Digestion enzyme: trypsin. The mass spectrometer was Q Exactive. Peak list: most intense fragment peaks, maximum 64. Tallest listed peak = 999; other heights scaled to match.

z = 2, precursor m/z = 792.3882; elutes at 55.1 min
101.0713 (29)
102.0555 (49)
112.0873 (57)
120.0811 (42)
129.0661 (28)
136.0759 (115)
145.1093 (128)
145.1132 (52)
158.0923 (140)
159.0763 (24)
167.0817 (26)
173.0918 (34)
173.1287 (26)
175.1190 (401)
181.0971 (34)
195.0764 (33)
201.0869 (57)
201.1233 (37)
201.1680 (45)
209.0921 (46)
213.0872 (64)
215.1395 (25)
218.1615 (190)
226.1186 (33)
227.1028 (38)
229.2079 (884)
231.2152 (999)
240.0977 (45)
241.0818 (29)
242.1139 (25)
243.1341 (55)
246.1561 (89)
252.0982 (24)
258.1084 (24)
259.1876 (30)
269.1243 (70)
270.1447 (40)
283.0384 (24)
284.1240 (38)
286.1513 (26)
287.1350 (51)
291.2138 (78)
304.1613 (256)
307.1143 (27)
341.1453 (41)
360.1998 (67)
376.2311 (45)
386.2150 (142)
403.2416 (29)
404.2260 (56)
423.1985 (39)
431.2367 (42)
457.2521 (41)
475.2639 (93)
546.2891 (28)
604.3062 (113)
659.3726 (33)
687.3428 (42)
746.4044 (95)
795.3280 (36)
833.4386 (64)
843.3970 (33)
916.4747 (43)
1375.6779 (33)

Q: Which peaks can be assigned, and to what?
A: 175.1190: y(1)+, 304.1613: y(2)+, 546.2891: y(4)+, 659.3726: y(5)+, 746.4044: y(6)+, 833.4386: y(7)+, 246.1561: b(1)+, 404.2260: b(3)+, 475.2639: b(4)+, 604.3062: b(5)+, 158.0923: y(1)-NH3+, 286.1513: y(2)-H2O+, 287.1350: y(2)-NH3+, 916.4747: y(8)-CH4SO+, 386.2150: b(3)-H2O+, 457.2521: b(4)-H2O+, 687.3428: b(6)-CH4SO+, 218.1615: a(1)+, 376.2311: a(3)+, 102.0555: Imm-E, 112.0873: Imm-R-NH3, 145.1093: intact tag

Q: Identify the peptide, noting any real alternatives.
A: (+144.10)-TGTAEM(+15.99)SSILEER
ID confidence: confident
Other contenders: nothing close

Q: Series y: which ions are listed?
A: y1, y2, y4, y5, y6 and y7.

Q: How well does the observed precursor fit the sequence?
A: The mass error is -0.8 ppm, as the calculated m/z is 792.3888.

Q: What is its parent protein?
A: ATP synthase F(1) complex subunit alpha, mitochondrial (Atp5f1a, Q03265), residues 46 to 58.

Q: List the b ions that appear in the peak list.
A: b1, b3, b4 and b5.